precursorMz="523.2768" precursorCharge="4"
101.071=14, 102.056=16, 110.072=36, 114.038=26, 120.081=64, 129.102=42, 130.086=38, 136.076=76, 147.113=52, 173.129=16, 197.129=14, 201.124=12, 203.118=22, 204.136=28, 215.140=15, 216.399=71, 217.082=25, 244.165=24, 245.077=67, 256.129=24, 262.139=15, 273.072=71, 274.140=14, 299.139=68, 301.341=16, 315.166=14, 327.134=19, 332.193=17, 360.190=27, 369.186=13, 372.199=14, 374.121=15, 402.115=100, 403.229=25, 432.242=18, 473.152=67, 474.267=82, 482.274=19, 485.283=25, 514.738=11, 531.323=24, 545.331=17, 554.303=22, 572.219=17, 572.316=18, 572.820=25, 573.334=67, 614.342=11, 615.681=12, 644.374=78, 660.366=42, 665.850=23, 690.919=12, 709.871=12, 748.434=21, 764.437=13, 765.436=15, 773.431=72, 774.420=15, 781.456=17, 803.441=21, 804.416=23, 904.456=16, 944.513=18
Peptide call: QRSLSTSGESLYHVLGLDK - almost certain, 99%
Chemical formula: C90H148N26O31 | Theoretical neutral mass: 2089.0804 Da | Intensity explained: 26% | Cleavages seen: 11 of 18 | Protein's organism: Mus musculus | Order not fixed by the main ion series: Q1-S3, T6-S7, G8-E9, S10-L11, H13-V14, G16-L17
Annotation: 101.071 (a1); 102.056 (imm. E); 110.072 (imm. H); 129.102 (y1-H2O); 130.086 (y1-NH3); 136.076 (imm. Y); 147.113 (y1); 262.139 (y2); 372.199 (b3); 432.242 (y4); 485.283 (b4); 545.331 (y5); 554.303 (b5-H2O); 572.316 (b5); 572.820 (y10^2); 665.850 (y12^2); 764.437 (y7-NH3); 781.456 (y7); 944.513 (y8)

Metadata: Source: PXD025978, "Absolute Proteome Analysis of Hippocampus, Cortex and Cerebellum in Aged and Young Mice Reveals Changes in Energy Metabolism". The origin of the sample is Mus musculus. The sample: strain: C57BL/10J; extract: SDS lysate, MED FASP LysC and trypsin digest. Digestion was done with trypsin. Fragmentation was carried out by HCD, with Q Exactive HF as the instrument.